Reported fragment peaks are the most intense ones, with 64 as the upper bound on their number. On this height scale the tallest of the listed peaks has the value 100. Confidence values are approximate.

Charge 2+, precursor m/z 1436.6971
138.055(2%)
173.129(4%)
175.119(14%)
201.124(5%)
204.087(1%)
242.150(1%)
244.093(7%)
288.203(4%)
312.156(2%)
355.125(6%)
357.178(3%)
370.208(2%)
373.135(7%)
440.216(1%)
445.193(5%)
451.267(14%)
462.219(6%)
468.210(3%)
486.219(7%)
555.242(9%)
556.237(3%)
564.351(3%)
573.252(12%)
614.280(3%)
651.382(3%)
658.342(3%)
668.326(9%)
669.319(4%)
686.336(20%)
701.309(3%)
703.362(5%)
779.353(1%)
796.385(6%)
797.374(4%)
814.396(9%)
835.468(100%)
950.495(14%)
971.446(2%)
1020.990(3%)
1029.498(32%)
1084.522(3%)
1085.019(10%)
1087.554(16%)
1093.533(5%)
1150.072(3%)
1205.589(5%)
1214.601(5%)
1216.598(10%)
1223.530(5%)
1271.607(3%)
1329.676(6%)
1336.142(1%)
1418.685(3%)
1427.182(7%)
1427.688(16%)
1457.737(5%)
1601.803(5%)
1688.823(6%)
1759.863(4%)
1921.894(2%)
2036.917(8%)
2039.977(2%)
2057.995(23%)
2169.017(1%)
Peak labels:
* 175.119 = y1 +R
* 288.203 = y2 +L
* 451.267 = y3 +Y
* 564.351 = y4 +I
* 651.382 = y5 +S
* 835.468 = y7 +PS
* 950.495 = y8 +D
* 1087.554 = y9 +H
* 1216.598 = y10 +E
* 1329.676 = y11 +L
* 1457.737 = y13 +GA
* 1601.803 = y15 +GS
* 1688.823 = y16 +S
* 1759.863 = y17 +A
* 2057.995 = y20 +PNS
* 1029.498 = y20²⁺
* 1093.533 = y21²⁺ +Q
* 1150.072 = y22²⁺ +L
* 1271.607 = y24²⁺ +DQ
* 1336.142 = y25²⁺ +E
* 201.124 = b2 +SI
* 445.193 = b4 +ED
* 573.252 = b5 +Q
* 686.336 = b6 +L
* 814.396 = b7 +Q
* 1921.894 = b19
* 2036.917 = b20 +D
* 2039.977 = y20-H2O
* 1020.990 = y20-NH3²⁺
* 2169.017 = y21-NH3
* 1084.522 = y21-H2O²⁺
* 1085.019 = y21-NH3²⁺
* 1205.589 = y23-NH3²⁺
* 312.156 = b3-H2O
* 555.242 = b5-H2O
* 668.326 = b6-H2O
* 796.385 = b7-H2O
* 797.374 = b7-NH3
* 173.129 = a2
* 658.342 = a6
* 1427.182 = p-H2O²⁺
* 1427.688 = p-NH3²⁺
* 242.150 = internal-QL
* 244.093 = internal-DQ
* 355.125 = internal-EDQ-H2O
* 357.178 = internal-DQL
* 370.208 = internal-QLQ
* 373.135 = internal-EDQ
* 486.219 = internal-IEDQ
ID: SIEDQLQPNSASGSGALEHDPSSIYLR as its M+1 isotope - 90%
Chemical formula: C121H191N35O46
Theoretical neutral mass: 2870.3682 Da
Bonds covered: 20 of 26
Source protein: HEAT repeat-containing protein 5B (HEATR5B, Q9P2D3)
Species: Homo sapiens
Measured neutral mass: 2871.380 Da (M+1 peak)

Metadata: In terms of species, the sample is from Homo sapiens. Recorded for this sample: material: kidney tissue; method: LC-MS/MS, Q Exactive HF. Digestion was done with trypsin. MS/MS fragmentation: HCD.